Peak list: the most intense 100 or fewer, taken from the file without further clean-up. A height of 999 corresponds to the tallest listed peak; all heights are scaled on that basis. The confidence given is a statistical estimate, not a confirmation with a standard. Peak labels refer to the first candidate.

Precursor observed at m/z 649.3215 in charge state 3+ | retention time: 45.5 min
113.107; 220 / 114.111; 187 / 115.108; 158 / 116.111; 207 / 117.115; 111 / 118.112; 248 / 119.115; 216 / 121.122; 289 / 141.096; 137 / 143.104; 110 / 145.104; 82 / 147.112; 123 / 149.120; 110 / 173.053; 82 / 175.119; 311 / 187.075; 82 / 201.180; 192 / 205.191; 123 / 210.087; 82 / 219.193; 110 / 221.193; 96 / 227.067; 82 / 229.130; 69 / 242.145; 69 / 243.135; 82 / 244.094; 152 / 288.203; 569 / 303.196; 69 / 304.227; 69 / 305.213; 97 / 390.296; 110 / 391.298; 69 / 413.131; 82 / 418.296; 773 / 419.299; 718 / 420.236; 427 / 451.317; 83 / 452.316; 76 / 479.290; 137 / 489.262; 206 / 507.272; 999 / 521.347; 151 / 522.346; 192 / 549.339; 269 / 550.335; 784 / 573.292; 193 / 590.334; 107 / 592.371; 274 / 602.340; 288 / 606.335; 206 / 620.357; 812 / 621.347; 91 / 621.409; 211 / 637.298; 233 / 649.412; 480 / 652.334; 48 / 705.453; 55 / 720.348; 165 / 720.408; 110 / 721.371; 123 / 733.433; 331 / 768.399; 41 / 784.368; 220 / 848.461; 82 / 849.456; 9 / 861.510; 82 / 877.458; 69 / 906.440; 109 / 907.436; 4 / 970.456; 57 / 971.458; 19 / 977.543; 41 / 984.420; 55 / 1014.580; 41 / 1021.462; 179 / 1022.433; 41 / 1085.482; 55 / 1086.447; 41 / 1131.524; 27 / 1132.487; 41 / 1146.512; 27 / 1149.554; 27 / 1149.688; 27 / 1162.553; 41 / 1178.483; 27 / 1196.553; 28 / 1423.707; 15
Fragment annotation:
| m/z | ion |
|---|---|
| 175.12 | y1 |
| 288.20 | y2 |
| 637.30 | y5 |
| 784.37 | y6 |
| 720.35 | y12 2+ |
| 420.24 | b1 |
| 507.27 | b2 |
| 620.36 | b3 |
| 1021.46 | y9-CH4SO |
| 489.26 | b2-H2O |
| 602.34 | b3-H2O |
| 244.09 | int QD |
| 305.21 | tag ion |
| 113.11 | tag reporter |
| 114.11 | tag reporter |
| 115.11 | tag reporter |
| 116.11 | tag reporter |
| 117.12 | tag reporter |
| 118.11 | tag reporter |
| 119.12 | tag reporter |
| 121.12 | tag reporter |
Assignment: [+304.2054]-DSLLQDGEFSM[+15.9949]DLR, 0.99
Chemical formula: C75[13C]7H132N21[15N]O30S
Matched intensity: 43%
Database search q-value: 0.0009
Taxon: Homo sapiens
Residues the ladder does not order: L4-E8, S10-D12

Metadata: Species of origin: Homo sapiens. Experimental condition: strain: Calu-3; material: cells. The peptides result from digestion with trypsin. Acquired on TripleTOF 5600.